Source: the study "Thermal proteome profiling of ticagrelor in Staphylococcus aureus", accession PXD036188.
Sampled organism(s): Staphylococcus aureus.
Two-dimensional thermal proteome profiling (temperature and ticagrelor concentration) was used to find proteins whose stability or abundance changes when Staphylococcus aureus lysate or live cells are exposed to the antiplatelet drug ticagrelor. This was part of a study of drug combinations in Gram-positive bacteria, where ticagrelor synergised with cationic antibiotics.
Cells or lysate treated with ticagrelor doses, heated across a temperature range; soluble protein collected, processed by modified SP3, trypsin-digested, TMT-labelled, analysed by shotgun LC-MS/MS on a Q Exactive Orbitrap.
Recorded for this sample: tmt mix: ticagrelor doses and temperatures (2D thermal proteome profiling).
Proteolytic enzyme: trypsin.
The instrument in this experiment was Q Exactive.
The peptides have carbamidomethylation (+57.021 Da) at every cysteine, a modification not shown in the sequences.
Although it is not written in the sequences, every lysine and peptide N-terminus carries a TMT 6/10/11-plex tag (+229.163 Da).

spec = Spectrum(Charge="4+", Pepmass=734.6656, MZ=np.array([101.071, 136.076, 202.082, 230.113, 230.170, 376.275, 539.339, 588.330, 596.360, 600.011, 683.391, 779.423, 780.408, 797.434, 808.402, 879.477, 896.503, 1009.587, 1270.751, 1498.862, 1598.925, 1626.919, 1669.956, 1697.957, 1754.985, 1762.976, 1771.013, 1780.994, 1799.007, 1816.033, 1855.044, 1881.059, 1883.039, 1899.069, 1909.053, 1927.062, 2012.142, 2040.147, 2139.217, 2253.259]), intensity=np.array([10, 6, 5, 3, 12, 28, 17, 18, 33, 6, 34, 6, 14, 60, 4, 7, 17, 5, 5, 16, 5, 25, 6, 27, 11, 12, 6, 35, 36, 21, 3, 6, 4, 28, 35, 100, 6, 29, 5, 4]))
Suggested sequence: SRDPEKVVEQATQLVNSGYK
How sure: secure, 99%
Chemical formula: C120[13C]12H218N31[15N]3O40
Calculated mass: 2934.6383 Da
Precursor mass error: -1.7 ppm
Peak labels: b13 at 1927.06; y5 at 797.43; b12 at 1799.01; b13-18 at 1909.05; b12-18 at 1780.99; y4 at 683.39; y3 at 596.36; b14 at 2040.15; a13 at 1899.07; y1 at 376.28; b11 at 1697.96; b10 at 1626.92; b3 at 588.33; y6 at 896.50; y2 at 539.34; b9 at 1498.86; y5-17 at 780.41; cleaved tag at 230.17; immonium Q at 101.07; y6-17 at 879.48; a12 at 1771.01; a14 at 2012.14; immonium Y at 136.08; a11 at 1669.96; y5-18 at 779.42; a10 at 1598.93; b15 at 2139.22; y7 at 1009.59; internal NS at 202.08; b7 at 1270.75; b16 at 2253.26; internal TQ at 230.11